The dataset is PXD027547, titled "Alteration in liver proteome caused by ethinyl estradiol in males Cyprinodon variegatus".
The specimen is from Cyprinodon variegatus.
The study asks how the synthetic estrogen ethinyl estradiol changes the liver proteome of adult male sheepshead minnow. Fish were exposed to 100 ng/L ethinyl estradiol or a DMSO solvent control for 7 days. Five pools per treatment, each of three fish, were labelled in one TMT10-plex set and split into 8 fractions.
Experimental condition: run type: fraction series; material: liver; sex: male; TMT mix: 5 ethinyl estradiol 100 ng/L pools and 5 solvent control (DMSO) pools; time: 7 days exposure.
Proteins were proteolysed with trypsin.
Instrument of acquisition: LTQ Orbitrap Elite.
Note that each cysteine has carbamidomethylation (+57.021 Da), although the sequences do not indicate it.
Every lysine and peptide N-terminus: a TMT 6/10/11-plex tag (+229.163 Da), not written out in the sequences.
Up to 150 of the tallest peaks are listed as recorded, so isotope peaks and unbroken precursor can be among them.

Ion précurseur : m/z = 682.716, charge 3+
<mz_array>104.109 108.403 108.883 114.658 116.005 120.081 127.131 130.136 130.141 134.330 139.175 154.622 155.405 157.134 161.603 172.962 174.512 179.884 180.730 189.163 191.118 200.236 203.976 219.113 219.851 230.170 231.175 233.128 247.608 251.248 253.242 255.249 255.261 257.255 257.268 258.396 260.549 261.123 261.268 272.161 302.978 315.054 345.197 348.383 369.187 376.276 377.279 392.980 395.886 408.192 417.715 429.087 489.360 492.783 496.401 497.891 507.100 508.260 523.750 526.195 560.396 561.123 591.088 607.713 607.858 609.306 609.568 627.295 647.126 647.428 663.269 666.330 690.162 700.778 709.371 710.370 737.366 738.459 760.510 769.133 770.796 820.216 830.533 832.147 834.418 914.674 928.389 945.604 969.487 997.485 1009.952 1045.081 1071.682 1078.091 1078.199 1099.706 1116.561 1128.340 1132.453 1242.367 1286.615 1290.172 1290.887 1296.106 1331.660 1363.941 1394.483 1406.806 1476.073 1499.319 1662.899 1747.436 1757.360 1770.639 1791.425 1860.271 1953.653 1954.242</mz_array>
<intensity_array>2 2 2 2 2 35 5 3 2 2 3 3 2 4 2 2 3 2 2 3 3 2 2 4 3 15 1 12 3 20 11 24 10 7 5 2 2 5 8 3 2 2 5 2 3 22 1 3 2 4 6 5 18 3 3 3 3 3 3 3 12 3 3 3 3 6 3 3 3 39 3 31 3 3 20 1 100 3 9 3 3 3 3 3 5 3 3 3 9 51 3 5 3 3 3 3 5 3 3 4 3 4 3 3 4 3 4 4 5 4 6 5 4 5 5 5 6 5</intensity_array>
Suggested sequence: DYTGAPYFAAISALK
ID confidence: firm, 99%
Calculated monoisotopic mass: 2045.1239 Da
Bond coverage: 12 of 14
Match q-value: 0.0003
Precursor neutral mass: 2045.126 Da
Stretches of unproven order: F8-A10
Identified fragments: 120.081 = imm(F), 127.131 = tag reporter, 130.136 = tag reporter, 130.141 = tag reporter, 191.118 = int FA-CO, 219.113 = int FA, 230.170 = tag ion, 231.175 = tag ion M+1, 233.128 = int PY-CO, 261.123 = int PY, 272.161 = int AIS, 345.197 = b1, 376.276 = y1, 377.279 = y1 M+1, 408.192 = int PYF, 489.360 = y2, 508.260 = b2, 560.396 = y3, 609.306 = b3, 647.428 = y4, 666.330 = b4, 709.371 = a5, 710.370 = a5 M+1, 737.366 = b5, 760.510 = y5, 834.418 = b6, 969.487 = a7, 997.485 = b7, 1286.615 = b10